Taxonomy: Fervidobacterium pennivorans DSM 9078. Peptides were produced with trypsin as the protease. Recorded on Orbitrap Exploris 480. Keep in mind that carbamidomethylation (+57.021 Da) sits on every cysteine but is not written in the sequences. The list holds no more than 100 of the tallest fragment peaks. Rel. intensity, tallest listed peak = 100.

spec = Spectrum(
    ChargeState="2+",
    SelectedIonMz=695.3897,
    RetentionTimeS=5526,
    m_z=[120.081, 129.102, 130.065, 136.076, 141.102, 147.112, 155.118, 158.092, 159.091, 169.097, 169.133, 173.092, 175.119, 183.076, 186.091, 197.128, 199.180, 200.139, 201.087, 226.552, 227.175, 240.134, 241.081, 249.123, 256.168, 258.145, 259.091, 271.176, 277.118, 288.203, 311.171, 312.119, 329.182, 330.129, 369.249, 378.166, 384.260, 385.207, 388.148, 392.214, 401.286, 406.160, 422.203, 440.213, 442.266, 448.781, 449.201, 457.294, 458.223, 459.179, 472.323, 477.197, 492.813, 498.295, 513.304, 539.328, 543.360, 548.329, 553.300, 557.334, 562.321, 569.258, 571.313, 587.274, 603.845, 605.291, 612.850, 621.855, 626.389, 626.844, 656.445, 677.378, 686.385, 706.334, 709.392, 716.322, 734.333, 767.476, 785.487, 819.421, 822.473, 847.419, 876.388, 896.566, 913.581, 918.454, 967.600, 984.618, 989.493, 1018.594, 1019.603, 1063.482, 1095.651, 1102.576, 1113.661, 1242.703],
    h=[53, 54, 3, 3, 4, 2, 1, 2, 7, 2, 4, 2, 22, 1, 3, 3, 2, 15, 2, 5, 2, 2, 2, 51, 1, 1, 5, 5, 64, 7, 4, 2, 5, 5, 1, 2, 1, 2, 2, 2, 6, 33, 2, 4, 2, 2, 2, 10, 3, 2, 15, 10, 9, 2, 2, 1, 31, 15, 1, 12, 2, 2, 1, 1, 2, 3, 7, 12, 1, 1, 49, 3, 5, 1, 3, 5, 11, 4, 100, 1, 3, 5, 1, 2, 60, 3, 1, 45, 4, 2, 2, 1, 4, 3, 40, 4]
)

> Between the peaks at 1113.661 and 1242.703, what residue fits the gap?
The spacing of 129.042 matches glutamate (E), whose residue mass is 129.043.

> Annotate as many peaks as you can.
ion	m/z
y(1)	175.119
y(2)	288.203
y(3)	401.286
y(4)	472.323
y(5)	543.360
y(6)	656.445
y(7)	785.487
y(8)	913.581
y(8)++	457.294
y(9)	984.618
y(9)++	492.813
y(10)	1113.661
y(10)++	557.334
y(11)	1242.703
y(11)++	621.855
b(2)	277.118
b(3)	406.160
b(4)	477.197
b(5)	605.291
b(6)	734.333
b(7)	847.419
b(8)	918.454
b(9)	989.493
b(10)	1102.576
y(1)-NH3	158.092
y(2)-NH3	271.176
y(3)-NH3	384.260
y(7)-H2O	767.476
y(8)-NH3++	448.781
y(9)-NH3	967.600
y(10)-H2O	1095.651
y(10)-H2O++	548.329
y(11)-H2O++	612.850
b(3)-H2O	388.148
b(6)-H2O	716.322
a(2)	249.123
a(3)	378.166
a(4)	449.201
a(7)	819.421
prec-H2O++	686.385
int EA-CO	173.092
int EA-H2O	183.076
int IL-CO	199.180
int AK	200.139
int EA	201.087
int IL	227.175
int KE-H2O	240.134
int EE-H2O	241.081
int KE	258.145
int EE	259.091
int EAK-H2O	311.171
int EEA-H2O	312.119
int EAK	329.182
int EEA	330.129
int LAAI	369.249
int ELAA	385.207
int AKEL	442.266
int EEAK	458.223
imm. F	120.081

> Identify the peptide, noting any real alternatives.
FEEAKELAAILR (99%)